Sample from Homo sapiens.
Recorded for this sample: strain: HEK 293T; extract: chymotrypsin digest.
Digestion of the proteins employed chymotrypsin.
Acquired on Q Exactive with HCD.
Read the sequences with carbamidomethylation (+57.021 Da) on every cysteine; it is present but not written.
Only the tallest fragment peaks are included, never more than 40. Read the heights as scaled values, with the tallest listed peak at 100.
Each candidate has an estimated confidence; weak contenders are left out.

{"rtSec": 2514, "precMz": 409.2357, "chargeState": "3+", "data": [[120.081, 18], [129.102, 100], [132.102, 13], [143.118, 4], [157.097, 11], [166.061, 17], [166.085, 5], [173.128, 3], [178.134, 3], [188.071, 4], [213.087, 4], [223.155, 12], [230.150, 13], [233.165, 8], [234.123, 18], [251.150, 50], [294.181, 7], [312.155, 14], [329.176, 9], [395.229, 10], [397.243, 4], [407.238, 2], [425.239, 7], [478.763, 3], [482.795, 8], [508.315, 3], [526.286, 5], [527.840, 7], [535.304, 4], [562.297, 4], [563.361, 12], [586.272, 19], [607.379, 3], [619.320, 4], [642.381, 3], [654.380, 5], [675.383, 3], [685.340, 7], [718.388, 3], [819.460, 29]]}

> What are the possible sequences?
GVLHPDVITKF [firm, 99%]

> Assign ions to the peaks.
ion	m/z
a2	129.102
internal-LH	251.150
y7	819.460
immonium F	120.081
internal-PDV	312.155
internal-TK	230.150
internal-LH-CO	223.155
b2	157.097
y3	395.229
internal-PDVI	425.239
y2	294.181
internal-PDVIT	526.286
internal-PDVITK	654.380
y1	166.085
internal-PD	213.087
b6	619.320
y9^2	535.304
y8^2	478.763
b7	718.388
y4	508.315
y5	607.379
b4	407.238

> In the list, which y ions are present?
y1, y2, y3, y4, y5, y7, y8 and y9.

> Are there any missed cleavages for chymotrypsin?
Yes: after L3 (1 in all).